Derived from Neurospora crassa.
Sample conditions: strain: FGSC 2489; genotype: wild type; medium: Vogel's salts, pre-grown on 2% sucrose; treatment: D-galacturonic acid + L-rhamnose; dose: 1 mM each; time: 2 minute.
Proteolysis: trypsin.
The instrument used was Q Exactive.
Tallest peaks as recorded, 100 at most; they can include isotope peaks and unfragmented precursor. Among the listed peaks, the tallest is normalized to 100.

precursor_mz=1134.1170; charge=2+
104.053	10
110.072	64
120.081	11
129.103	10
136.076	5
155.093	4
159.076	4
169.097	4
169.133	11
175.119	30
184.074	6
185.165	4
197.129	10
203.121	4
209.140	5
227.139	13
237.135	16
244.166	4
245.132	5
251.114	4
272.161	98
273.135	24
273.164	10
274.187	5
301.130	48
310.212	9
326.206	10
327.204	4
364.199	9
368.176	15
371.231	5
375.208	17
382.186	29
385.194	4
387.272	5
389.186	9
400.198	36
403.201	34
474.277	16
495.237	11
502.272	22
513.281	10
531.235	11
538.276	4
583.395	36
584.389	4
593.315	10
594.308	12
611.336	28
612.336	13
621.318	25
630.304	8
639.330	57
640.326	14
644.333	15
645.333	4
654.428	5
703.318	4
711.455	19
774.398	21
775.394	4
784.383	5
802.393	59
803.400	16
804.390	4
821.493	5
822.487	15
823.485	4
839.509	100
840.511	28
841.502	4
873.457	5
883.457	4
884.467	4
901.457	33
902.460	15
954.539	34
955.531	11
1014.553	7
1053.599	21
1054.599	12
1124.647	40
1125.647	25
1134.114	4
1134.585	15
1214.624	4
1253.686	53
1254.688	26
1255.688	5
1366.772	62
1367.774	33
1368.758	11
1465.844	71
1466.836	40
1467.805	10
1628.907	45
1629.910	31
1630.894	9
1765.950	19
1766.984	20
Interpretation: TGIMVHYVIEAVDQGAPVLVR
Conf.: almost certain
Modifications: none; Chemical formula: C102H167N27O29S; Calculated mass: 2266.2144 Da; Precursor mass error: +2.2 ppm; Bond coverage: 18 of 20; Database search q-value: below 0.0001; Neutral mass: 2266.219 Da; Stretches of unproven order: T1-G2, P17-V18
Assignments: 104.053 (immonium M), 110.072 (immonium H), 136.076 (immonium Y), 159.076 (b2), 169.097 (int(AP)), 169.133 (int(PV-28)), 175.119 (y1), 197.129 (int(PV)), 209.140 (int(VH-28)), 237.135 (int(VH)), 244.166 (a3), 245.132 (int(IM)), 272.161 (b3), 273.135 (int(HY-28)), 273.164 (b3 isotope), 274.187 (y2), 301.130 (int(HY)), 310.212 (int(PVL)), 368.176 (int(MVH)), 375.208 (a4), 385.194 (b4-18), 387.272 (y3), 400.198 (int(VHY)), 403.201 (b4), 474.277 (a5), 502.272 (b5), 513.281 (int(HYVI)), 583.395 (y5), 611.336 (a6), 612.336 (a6 isotope), 621.318 (b6-18), 639.330 (b6), 654.428 (y6), 711.455 (y7), 774.398 (a7), 784.383 (b7-18), 802.393 (b7), 803.400 (b7 isotope), 822.487 (y8-17), 823.485 (y8-17 isotope), 839.509 (y8), 840.511 (y8 isotope), 883.457 (b8-18), 884.467 (b8-18 isotope), 901.457 (b8), 902.460 (b8 isotope), 954.539 (y9), 1014.553 (b9), 1053.599 (y10), 1054.599 (y10 isotope), 1124.647 (y11), 1125.647 (y11 isotope), 1134.114 (precursor(2+)), 1214.624 (b11), 1253.686 (y12), 1254.688 (y12 isotope), 1255.688 (y12 2nd isotope), 1366.772 (y13), 1367.774 (y13 isotope), 1465.844 (y14), 1466.836 (y14 isotope), 1628.907 (y15), 1629.910 (y15 isotope), 1765.950 (y16)